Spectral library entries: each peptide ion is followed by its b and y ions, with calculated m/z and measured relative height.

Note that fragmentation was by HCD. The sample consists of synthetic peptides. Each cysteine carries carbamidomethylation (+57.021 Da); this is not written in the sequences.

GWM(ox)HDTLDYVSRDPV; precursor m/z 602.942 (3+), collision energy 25
Mz 118.086 | rel 20 | assignment y1
Mz 215.139 | rel 105 | assignment y2
Mz 244.108 | rel 29 | assignment b2
Mz 330.166 | rel 31 | assignment y3
Mz 336.687 | rel 95 | assignment y6²⁺
Mz 372.642 | rel 27 | assignment b6²⁺
Mz 418.219 | rel 84 | assignment y7²⁺
Mz 429.184 | rel 38 | assignment b7²⁺
Mz 475.733 | rel 14 | assignment y8²⁺
Mz 486.267 | rel 90 | assignment y4
Mz 486.698 | rel 222 | assignment b8²⁺
Mz 528.202 | rel 11 | assignment b4
Mz 568.229 | rel 231 | assignment b9²⁺
Mz 573.299 | rel 999 | assignment y5
Mz 617.763 | rel 40 | assignment b10²⁺
Mz 643.229 | rel 13 | assignment b5
Mz 661.280 | rel 10 | assignment b11²⁺
Mz 672.367 | rel 488 | assignment y6
Mz 739.330 | rel 36 | assignment b12²⁺
Mz 744.277 | rel 74 | assignment b6
Mz 782.359 | rel 24 | assignment y13²⁺
Mz 796.844 | rel 213 | assignment b13²⁺
Mz 835.431 | rel 164 | assignment y7
Mz 845.370 | rel 37 | assignment b14²⁺
Mz 857.361 | rel 89 | assignment b7
Mz 950.458 | rel 146 | assignment y8
Mz 972.388 | rel 288 | assignment b8
Mz 1135.451 | rel 204 | assignment b9

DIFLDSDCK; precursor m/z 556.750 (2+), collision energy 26
Mz 147.113 | rel 11 | assignment y1
Mz 229.118 | rel 342 | assignment b2
Mz 307.143 | rel 117 | assignment y2
Mz 369.160 | rel 7 | assignment y6²⁺
Mz 376.187 | rel 221 | assignment b3
Mz 422.170 | rel 31 | assignment y3
Mz 442.695 | rel 161 | assignment y7²⁺
Mz 489.271 | rel 19 | assignment b4
Mz 499.237 | rel 7 | assignment y8²⁺
Mz 509.202 | rel 136 | assignment y4
Mz 604.298 | rel 3 | assignment b5
Mz 624.229 | rel 567 | assignment y5
Mz 737.313 | rel 470 | assignment y6
Mz 884.382 | rel 999 | assignment y7

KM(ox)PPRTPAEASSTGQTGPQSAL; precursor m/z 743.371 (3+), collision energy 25
Mz 132.102 | rel 82 | assignment y1
Mz 203.139 | rel 116 | assignment y2
Mz 276.138 | rel 96 | assignment b2
Mz 290.171 | rel 105 | assignment y3
Mz 448.245 | rel 19 | assignment b8²⁺
Mz 512.766 | rel 49 | assignment b9²⁺
Mz 515.282 | rel 167 | assignment y5
Mz 548.284 | rel 52 | assignment b10²⁺
Mz 572.304 | rel 157 | assignment y6
Mz 591.800 | rel 47 | assignment b11²⁺
Mz 635.316 | rel 112 | assignment b12²⁺
Mz 673.352 | rel 110 | assignment y7
Mz 685.840 | rel 105 | assignment b13²⁺
Mz 714.351 | rel 84 | assignment b14²⁺
Mz 778.380 | rel 721 | assignment b15²⁺
Mz 828.904 | rel 635 | assignment b16²⁺
Mz 857.415 | rel 999 | assignment b17²⁺
Mz 858.432 | rel 430 | assignment y9
Mz 905.941 | rel 31 | assignment b18²⁺
Mz 959.479 | rel 27 | assignment y10
Mz 969.971 | rel 277 | assignment b19²⁺
Mz 1013.487 | rel 92 | assignment b20²⁺
Mz 1049.005 | rel 46 | assignment b21²⁺
Mz 1050.505 | rel 25 | assignment y21²⁺

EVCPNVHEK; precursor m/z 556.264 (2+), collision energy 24
Mz 147.113 | rel 50 | assignment y1
Mz 229.118 | rel 151 | assignment b2
Mz 362.193 | rel 144 | assignment y6²⁺
Mz 389.149 | rel 175 | assignment b3
Mz 413.214 | rel 242 | assignment y3
Mz 442.208 | rel 637 | assignment y7²⁺
Mz 491.742 | rel 54 | assignment y8²⁺
Mz 600.245 | rel 136 | assignment b5
Mz 723.378 | rel 999 | assignment y6
Mz 836.372 | rel 408 | assignment b7
Mz 883.409 | rel 463 | assignment y7

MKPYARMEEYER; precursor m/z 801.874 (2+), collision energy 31
Mz 175.119 | rel 999 | assignment y1
Mz 260.143 | rel 181 | assignment b2
Mz 304.162 | rel 77 | assignment y2
Mz 467.225 | rel 455 | assignment y3
Mz 542.248 | rel 93 | assignment y8²⁺
Mz 596.267 | rel 304 | assignment y4
Mz 672.306 | rel 967 | assignment y10²⁺
Mz 725.310 | rel 91 | assignment y5
Mz 736.354 | rel 127 | assignment y11²⁺
Mz 747.397 | rel 93 | assignment b6
Mz 856.351 | rel 218 | assignment y6
Mz 1007.480 | rel 232 | assignment b8
Mz 1136.523 | rel 366 | assignment b9
Mz 1343.605 | rel 97 | assignment y10
Mz 1428.629 | rel 598 | assignment b11

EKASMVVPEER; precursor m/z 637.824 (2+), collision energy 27
Mz 175.119 | rel 50 | assignment y1
Mz 258.145 | rel 115 | assignment b2
Mz 304.162 | rel 169 | assignment y2
Mz 315.166 | rel 30 | assignment y5²⁺
Mz 329.182 | rel 249 | assignment b3
Mz 416.214 | rel 62 | assignment b4
Mz 433.204 | rel 9 | assignment y3
Mz 530.257 | rel 785 | assignment y4
Mz 547.254 | rel 61 | assignment b5
Mz 573.303 | rel 163 | assignment y10²⁺
Mz 629.325 | rel 999 | assignment y5
Mz 646.323 | rel 86 | assignment b6
Mz 728.394 | rel 507 | assignment y6
Mz 745.391 | rel 134 | assignment b7
Mz 859.434 | rel 276 | assignment y7
Mz 946.466 | rel 595 | assignment y8
Mz 971.487 | rel 44 | assignment b9
Mz 1017.503 | rel 847 | assignment y9

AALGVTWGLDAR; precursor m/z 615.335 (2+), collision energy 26
Mz 143.081 | rel 58 | assignment b2
Mz 175.119 | rel 18 | assignment y1
Mz 246.156 | rel 146 | assignment y2
Mz 256.166 | rel 94 | assignment b3
Mz 313.187 | rel 213 | assignment b4
Mz 359.188 | rel 3 | assignment y6²⁺
Mz 361.183 | rel 62 | assignment y3
Mz 409.711 | rel 35 | assignment y7²⁺
Mz 412.255 | rel 181 | assignment b5
Mz 459.246 | rel 15 | assignment y8²⁺
Mz 474.267 | rel 47 | assignment y4
Mz 487.756 | rel 10 | assignment y9²⁺
Mz 513.303 | rel 76 | assignment b6
Mz 531.289 | rel 360 | assignment y5
Mz 544.298 | rel 229 | assignment y10²⁺
Mz 579.817 | rel 18 | assignment y11²⁺
Mz 699.382 | rel 28 | assignment b7
Mz 717.368 | rel 391 | assignment y6
Mz 756.404 | rel 10 | assignment b8
Mz 818.416 | rel 999 | assignment y7
Mz 869.488 | rel 6 | assignment b9
Mz 917.484 | rel 167 | assignment y8
Mz 974.505 | rel 505 | assignment y9
Mz 984.515 | rel 11 | assignment b10
Mz 1087.589 | rel 70 | assignment y10
Mz 1158.627 | rel 2 | assignment y11

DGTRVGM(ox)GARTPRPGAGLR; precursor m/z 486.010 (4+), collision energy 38
Mz 173.056 | rel 102 | assignment b2
Mz 175.119 | rel 510 | assignment y1
Mz 274.103 | rel 41 | assignment b3
Mz 285.672 | rel 286 | assignment y6²⁺
Mz 288.203 | rel 44 | assignment y2
Mz 345.224 | rel 183 | assignment y3
Mz 360.884 | rel 42 | assignment y10³⁺
Mz 384.563 | rel 137 | assignment y11³⁺
Mz 403.571 | rel 346 | assignment y12³⁺
Mz 412.248 | rel 700 | assignment y8²⁺
Mz 416.262 | rel 183 | assignment y4
Mz 457.902 | rel 90 | assignment b13³⁺
Mz 462.772 | rel 369 | assignment y9²⁺
Mz 471.590 | rel 155 | assignment y14³⁺
Mz 473.283 | rel 386 | assignment y5
Mz 504.612 | rel 139 | assignment y15³⁺
Mz 551.946 | rel 133 | assignment b17³⁺
Mz 570.336 | rel 999 | assignment y6
Mz 586.294 | rel 165 | assignment b6
Mz 589.641 | rel 93 | assignment b18³⁺